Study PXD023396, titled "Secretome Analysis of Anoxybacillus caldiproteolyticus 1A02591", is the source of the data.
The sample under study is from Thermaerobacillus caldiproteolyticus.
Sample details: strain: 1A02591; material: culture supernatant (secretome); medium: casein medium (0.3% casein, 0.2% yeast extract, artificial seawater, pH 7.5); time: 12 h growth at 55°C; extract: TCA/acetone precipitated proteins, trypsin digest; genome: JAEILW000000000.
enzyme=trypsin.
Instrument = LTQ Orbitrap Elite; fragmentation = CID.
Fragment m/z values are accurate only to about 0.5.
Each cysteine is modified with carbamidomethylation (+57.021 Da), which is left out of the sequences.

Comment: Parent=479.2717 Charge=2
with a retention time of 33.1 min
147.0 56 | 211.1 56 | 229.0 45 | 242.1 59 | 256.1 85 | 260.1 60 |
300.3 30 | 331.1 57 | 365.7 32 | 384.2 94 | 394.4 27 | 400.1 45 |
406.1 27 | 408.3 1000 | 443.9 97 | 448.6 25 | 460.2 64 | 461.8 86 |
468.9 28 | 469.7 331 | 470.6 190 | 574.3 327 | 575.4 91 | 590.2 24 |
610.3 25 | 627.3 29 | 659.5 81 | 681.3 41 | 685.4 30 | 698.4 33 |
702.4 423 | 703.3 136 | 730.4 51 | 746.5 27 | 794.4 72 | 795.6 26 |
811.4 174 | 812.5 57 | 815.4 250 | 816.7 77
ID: AALQNEAIK - confident
Molecular formula: C41H72N12O14
Theoretical neutral mass: 956.5291 Da
Ions assigned:
- 147.0: y1 +K
- 260.1: y2 +I
- 331.1: y3 +A
- 460.2: y4 +E
- 574.3: y5 +N
- 702.4: y6 +Q
- 815.4: y7 +L
- 408.3: y7++
- 443.9: y8++ +A
- 256.1: b3 +AAL
- 384.2: b4 +Q
- 627.3: b6 +NE
- 698.4: b7 +A
- 811.4: b8 +I
- 242.1: y2-H2O
- 685.4: y6-NH3
- 610.3: b6-NH3
- 681.3: b7-NH3
- 794.4: b8-NH3
- 575.4: y5 isotope
- 703.3: y6 isotope
- 795.6: b8-NH3 isotope
- 812.5: b8 isotope